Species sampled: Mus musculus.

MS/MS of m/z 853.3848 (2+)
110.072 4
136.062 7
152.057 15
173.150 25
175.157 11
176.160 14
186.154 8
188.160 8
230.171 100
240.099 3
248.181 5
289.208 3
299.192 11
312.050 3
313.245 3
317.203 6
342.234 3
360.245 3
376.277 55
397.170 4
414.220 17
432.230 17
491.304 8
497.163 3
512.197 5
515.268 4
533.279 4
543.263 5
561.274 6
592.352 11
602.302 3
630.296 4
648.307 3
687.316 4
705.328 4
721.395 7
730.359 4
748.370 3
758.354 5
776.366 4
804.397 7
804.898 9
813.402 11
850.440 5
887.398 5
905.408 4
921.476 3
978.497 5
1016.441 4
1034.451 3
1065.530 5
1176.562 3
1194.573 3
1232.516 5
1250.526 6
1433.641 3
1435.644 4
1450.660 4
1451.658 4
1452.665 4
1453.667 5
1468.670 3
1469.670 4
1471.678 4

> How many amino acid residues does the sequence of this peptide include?
11 residues long.

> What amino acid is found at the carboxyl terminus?
Lysine, i.e. K.

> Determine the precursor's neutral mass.
1704.755 Da, where the mass equals 2 times (m/z − 1.00728).

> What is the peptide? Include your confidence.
{"[TMT6plex]-S[Phospho]DESGAEETDK[TMT6plex]": 0.90, "[TMT6plex]-SDES[Phospho]GAEETDK[TMT6plex]": 0.10}
Too few site-determining ions to place the modification firmly.

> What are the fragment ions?
y1 376.277 | y2 491.304 | y3 592.352 | y4 721.395 | y5 850.440 | y6 921.476 | y7 978.497 | y8 1065.530 | y9 1194.573 | b1 397.170 | b2 512.197 | y9-H2O 1176.562 | b2-H3PO4 414.220 | b3-H3PO4 543.263 | b4-H3PO4 630.296 | b5-H3PO4 687.316 | b6-H3PO4 758.354 | b7-H3PO4 887.398 | b8-H3PO4 1016.441 | b10-H3PO4 1232.516 | parent-H3PO4^2 804.397 | intact tag 230.171 | parent-H3PO4^2 13C 804.898

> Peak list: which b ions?
b1 and b2.